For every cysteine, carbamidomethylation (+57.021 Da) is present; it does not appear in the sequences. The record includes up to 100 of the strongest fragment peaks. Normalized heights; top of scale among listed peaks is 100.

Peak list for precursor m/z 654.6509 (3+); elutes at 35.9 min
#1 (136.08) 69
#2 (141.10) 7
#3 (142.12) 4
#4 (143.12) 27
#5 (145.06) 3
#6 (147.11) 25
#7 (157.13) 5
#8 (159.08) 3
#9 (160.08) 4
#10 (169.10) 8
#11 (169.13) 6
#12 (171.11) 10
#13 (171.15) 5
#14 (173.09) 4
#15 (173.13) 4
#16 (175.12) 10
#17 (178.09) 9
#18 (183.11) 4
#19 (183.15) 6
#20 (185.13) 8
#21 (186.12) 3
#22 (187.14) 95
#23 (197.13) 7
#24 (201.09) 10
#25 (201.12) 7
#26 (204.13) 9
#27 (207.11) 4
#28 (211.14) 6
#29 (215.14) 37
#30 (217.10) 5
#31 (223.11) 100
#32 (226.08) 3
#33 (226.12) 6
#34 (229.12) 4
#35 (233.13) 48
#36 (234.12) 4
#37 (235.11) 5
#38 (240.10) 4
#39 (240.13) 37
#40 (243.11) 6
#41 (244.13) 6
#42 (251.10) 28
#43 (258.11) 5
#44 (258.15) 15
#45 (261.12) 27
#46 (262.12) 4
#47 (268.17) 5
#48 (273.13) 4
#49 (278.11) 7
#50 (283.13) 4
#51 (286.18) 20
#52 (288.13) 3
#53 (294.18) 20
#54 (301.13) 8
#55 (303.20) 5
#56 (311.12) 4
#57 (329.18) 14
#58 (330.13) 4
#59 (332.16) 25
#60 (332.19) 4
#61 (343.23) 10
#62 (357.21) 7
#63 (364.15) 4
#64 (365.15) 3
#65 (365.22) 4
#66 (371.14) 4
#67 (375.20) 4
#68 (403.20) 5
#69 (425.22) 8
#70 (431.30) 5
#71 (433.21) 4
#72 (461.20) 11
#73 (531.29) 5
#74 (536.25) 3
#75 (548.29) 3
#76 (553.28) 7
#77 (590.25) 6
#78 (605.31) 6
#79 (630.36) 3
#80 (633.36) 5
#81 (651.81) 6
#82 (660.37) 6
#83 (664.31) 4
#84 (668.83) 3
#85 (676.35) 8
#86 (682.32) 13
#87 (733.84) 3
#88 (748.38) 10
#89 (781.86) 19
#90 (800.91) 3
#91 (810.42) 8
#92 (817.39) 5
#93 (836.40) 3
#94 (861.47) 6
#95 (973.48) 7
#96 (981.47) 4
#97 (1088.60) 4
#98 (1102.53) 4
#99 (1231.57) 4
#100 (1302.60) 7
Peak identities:
136.08  imm(Y)
145.06  b1
147.11  y1
240.13  b2-H2O
258.15  b2
294.18  y2
329.18  b3
330.13  int. AEE
332.16  int. APY
364.15  int. YAE
403.20  int. AAPY
425.22  y3
461.20  int. PYAE
536.25  y4-NH3
553.28  y4
590.25  int. PYAEE
651.81  y10++
664.31  y5-H2O
682.32  y5
781.86  y12++
810.42  y6
817.39  y13++
973.48  y7
981.47  p++
1102.53  y8
1231.57  y9
1302.60  y10
Putative peptide: [+43.0058]-TLAAPYAEEYKEQMFK
Confidence: 90%
Other possibilities: none close
Mods: carbamylation on the N-terminus; Mass error: +3.5 ppm; Cleavages seen: 14 of 15; Measured neutral mass: 1960.931 Da; Order taken from the database: P5-Y6

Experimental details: Proteins were cut into peptides with trypsin. Note that the data were acquired on Q Exactive with HCD fragmentation.